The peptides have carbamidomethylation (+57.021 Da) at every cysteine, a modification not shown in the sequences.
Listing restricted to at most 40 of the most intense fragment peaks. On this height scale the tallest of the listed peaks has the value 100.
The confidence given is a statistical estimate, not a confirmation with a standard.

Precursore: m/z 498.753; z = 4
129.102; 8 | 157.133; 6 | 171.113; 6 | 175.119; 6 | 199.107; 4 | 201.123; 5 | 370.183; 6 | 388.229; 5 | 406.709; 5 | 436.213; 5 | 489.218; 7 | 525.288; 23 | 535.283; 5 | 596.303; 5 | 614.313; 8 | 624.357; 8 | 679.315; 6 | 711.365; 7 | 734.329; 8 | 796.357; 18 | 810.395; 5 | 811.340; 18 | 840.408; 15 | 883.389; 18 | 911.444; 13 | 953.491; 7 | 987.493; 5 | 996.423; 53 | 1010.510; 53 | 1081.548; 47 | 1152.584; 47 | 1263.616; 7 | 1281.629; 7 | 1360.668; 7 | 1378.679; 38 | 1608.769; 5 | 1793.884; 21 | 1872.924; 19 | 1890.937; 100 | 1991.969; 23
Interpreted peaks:
y1 175.119
y3 388.229
y4 525.288
y5 624.357
y8 953.491
y9 1010.510
y10 1081.548
y11 1152.584
y12 1281.629
y13 1378.679
y15 1608.769
y17 1793.884
y18 1890.937
b2 199.107
b6 614.313
b7 711.365
b8 840.408
b9 911.444
y12-H2O 1263.616
y13-H2O 1360.668
y18-H2O 1872.924
b6-H2O 596.303
a2 171.113
Possible sequences:
- TPGKTEPEAAGSNQVHNVR [confident]
Formula: C82H134N28O30
Intensity explained: 70%
Bonds covered: 13 of 18
Source protein: RAS protein activator like-3 (Rasal3, Q8C2K5)
Organism: Mus musculus
Residues the ladder does not order: G3-K4, T5-E6, S12-Q14, N17-V18

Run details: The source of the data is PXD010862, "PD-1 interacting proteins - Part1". The analysed material came from Mus musculus. The study identifies proteins interacting with the coinhibitory receptor PD-1 in primary mouse CD4+ effector T cells by affinity purification of endogenously Twin-Strep-tagged PD-1 followed by mass spectrometry. Cells from PD-1-OST knock-in mice and from wild-type control mice were left unstimulated or treated with pervanadate for 2, 5 or 15 min, in three independent biological replicates. Experimental condition: material: CD4+ effector T cells; extract: Strep-Tactin affinity purification of PD-1 complexes. The digesting enzyme was trypsin. The peptides were measured on Orbitrap Fusion Lumos. Where isotope peaks gave a fragment's charge, it was converted to its singly charged m/z.